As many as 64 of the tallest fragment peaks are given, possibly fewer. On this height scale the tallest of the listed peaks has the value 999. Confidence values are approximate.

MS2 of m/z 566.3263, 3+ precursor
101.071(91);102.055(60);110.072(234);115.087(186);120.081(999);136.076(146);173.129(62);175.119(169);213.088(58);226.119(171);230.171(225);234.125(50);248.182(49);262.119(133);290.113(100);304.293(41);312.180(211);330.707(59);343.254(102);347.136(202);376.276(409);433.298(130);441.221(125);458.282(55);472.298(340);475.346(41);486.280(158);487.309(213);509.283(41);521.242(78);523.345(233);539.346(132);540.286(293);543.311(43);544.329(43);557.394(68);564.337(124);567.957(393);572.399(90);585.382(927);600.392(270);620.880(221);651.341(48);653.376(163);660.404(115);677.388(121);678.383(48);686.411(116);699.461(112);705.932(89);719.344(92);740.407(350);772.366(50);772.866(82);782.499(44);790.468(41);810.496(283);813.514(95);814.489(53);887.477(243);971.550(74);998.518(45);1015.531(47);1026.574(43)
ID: [+229.1629]-IELPQFSIVEHR
Confidence in the match: 99%
Also possible: none in contention
Mods: a TMT 6/10/11-plex tag on the N-terminus | Formula: C75[13C]4H126N19[15N]O21 | Precursor error: +3.5 ppm | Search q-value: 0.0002 | From protein: Gamma-aminobutyric acid receptor subunit beta-3 (Gabrb3, P63079) | Position in protein: 206-217 | Protein's organism: Rattus norvegicus | Neutral mass: 1695.957 Da | Order not fixed by the main ion series: none
Ions assigned: {"120.08": "imm(F)", "585.38": "b3", "740.41": "y6", "472.30": "b2", "540.29": "y4", "810.50": "b5", "887.48": "y7", "110.07": "imm(H)", "230.17": "intact tag", "312.18": "y2", "226.12": "internal PQ", "175.12": "y1", "653.38": "y5", "441.22": "y3", "343.25": "b1", "101.07": "imm(Q)", "102.06": "imm(E)", "1015.53": "y8", "998.52": "y8-NH3", "782.50": "a5", "1026.57": "b7-H2O"}

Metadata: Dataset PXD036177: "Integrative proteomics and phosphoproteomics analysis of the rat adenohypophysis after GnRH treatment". The sample was obtained from Rattus norvegicus. Experimental condition: material: adenohypophysis; multiplexed conditions: negative control and GnRH (gonadorelin) treated. The protein sample was treated with trypsin for digestion. Measured on Q Exactive HF (HCD).